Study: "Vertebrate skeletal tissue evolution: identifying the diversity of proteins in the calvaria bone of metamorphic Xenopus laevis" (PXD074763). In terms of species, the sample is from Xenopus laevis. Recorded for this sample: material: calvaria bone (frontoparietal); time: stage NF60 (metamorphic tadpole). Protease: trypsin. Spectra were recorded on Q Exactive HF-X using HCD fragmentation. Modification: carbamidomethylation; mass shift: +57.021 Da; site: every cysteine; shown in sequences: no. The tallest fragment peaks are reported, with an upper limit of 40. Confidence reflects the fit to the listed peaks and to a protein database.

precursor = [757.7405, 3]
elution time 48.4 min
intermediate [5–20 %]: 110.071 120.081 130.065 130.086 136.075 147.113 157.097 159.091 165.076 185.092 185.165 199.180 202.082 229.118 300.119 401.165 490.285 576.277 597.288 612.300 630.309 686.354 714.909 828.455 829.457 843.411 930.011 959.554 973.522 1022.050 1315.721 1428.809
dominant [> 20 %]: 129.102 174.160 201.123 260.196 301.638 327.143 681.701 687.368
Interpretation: DIPSDTTLLDLQNNKITEIK (prob. 0.90)
Intensity explained: 49%
Bonds covered: 9 of 19
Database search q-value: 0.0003
Stretches of unproven order: D1-I2, D5-L8, D10-Q12, N13-I16, T17-E18
Peak identities: 129.102 y1-H2O+, 201.123 a2+, 681.701 y18+++, 260.196 y2+, 930.011 y16++, 973.522 y17++, 300.119 PSD internal, 1022.050 y18++, 147.113 y1+, 1315.721 y11+, 229.118 b2+, 490.285 y4+, 714.909 y12++, 843.411 b8+, 959.554 y8+, 401.165 PSDT internal, 1428.809 y12+, 130.086 y1-NH3+